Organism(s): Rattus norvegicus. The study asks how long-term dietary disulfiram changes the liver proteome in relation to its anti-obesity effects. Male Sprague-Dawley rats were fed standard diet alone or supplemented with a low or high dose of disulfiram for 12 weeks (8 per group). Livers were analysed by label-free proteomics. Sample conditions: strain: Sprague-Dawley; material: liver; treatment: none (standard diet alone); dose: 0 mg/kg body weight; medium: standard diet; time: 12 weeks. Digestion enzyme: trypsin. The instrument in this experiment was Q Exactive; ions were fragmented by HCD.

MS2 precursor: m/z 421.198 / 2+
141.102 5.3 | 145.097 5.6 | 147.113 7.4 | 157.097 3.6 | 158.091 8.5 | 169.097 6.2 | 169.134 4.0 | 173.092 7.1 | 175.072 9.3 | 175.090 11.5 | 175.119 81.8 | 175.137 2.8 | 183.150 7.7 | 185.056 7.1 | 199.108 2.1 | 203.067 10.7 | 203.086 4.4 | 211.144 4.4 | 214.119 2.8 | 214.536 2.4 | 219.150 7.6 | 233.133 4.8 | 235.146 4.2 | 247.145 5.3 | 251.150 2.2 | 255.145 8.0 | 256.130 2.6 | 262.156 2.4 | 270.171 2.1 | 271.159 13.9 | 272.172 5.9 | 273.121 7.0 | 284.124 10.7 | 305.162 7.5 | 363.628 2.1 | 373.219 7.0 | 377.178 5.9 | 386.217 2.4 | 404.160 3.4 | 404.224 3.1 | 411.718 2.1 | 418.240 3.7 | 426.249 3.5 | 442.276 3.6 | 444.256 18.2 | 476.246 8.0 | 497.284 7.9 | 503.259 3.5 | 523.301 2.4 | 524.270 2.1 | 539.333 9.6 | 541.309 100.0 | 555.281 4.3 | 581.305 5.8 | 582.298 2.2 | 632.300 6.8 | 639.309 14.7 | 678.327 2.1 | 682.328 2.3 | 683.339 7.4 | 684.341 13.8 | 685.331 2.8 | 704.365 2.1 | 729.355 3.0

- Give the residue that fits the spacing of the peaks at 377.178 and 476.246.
  Observed difference: 99.068. Matching residue: valine (V). Residue mass: 99.068.

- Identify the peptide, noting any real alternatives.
  AMYVSDR
Confidence in the match: 0.95

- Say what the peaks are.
  175.119 [y1], 377.178 [y3], 476.246 [y4], 639.309 [y5], 203.086 [b2], 158.091 [y1-NH3], 273.121 [y2-NH3], 175.090 [a2]

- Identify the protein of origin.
  10-formyltetrahydrofolate dehydrogenase (Aldh1l2, A0A8I5ZRH3), residues 867 to 873.

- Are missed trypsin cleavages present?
  Missed cleavages: none.

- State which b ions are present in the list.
  b2.